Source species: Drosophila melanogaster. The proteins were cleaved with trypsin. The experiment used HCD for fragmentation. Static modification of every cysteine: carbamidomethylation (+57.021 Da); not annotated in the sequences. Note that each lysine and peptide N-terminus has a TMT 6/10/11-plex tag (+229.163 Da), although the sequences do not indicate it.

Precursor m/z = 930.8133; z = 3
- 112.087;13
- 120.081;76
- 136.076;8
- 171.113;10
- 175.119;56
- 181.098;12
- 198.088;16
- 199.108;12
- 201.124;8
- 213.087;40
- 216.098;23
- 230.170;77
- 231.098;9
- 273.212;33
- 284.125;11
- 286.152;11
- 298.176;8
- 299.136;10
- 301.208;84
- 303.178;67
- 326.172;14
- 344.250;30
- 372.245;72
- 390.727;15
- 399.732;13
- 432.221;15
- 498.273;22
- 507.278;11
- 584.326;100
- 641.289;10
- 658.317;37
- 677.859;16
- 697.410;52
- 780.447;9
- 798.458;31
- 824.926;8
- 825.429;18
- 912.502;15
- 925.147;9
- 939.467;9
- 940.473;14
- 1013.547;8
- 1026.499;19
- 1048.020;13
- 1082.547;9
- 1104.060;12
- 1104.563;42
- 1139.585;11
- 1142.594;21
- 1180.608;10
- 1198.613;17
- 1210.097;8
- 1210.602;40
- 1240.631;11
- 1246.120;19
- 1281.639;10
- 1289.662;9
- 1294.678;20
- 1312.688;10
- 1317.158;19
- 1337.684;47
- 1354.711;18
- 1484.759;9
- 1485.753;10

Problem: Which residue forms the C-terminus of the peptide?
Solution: Arginine, symbol R.

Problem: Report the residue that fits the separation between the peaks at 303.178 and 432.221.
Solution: The interval measures 129.043 and matches glutamate (E), residue mass 129.043.

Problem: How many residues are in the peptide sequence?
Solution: Peptide length = 23 residues.

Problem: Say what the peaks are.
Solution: 175.119 -> y1 +R, 303.178 -> y2 +Q, 432.221 -> y3 +E, 658.317 -> y5 +PE, 1354.711 -> y12, 677.859 -> y12^2, 824.926 -> y14^2 +FF, 1104.060 -> y19^2, 1210.097 -> y21^2 +PD, 301.208 -> b1 +A, 372.245 -> b2 +A, 584.326 -> b4 +PD, 697.410 -> b5 +I, 798.458 -> b6 +T, 912.502 -> b7 +N, 1013.547 -> b8 +T, 1142.594 -> b9 +E, 1289.662 -> b10 +F, 286.152 -> y2-NH3, 641.289 -> y5-NH3, 939.467 -> y8-NH3, 1026.499 -> y9-NH3, 1139.585 -> y10-NH3, 1240.631 -> y11-NH3, 1337.684 -> y12-NH3, 1484.759 -> y13-NH3, 780.447 -> b6-H2O, 273.212 -> a1, 344.250 -> a2, 925.147 -> parent-NH3^3, 171.113 -> internal PT-CO, 181.098 -> internal PT-H2O, 198.088 -> internal TN-H2O, 199.108 -> internal PT, 201.124 -> internal LS, 213.087 -> internal PD, 216.098 -> internal TN, 231.098 -> internal TE, 284.125 -> internal APD, 326.172 -> internal PDI, 112.087 -> R-NH3 immonium, 120.081 -> F immonium, 230.170 -> intact tag, 1485.753 -> y13-NH3 13C

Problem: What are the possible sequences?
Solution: AAPDITNTEFFPTLSAARPEEQR
P(correct): 99%
Could also be: -

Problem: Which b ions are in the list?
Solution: b1, b2, b4, b5, b6, b7, b8, b9 and b10.

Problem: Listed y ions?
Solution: y1, y2, y3, y5, y12, y14, y19 and y21.

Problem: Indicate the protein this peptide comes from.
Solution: Protein CDV3 homolog (CG3760, Q8MMC4), residues 207 to 229; number of other genes with the same peptide: 2.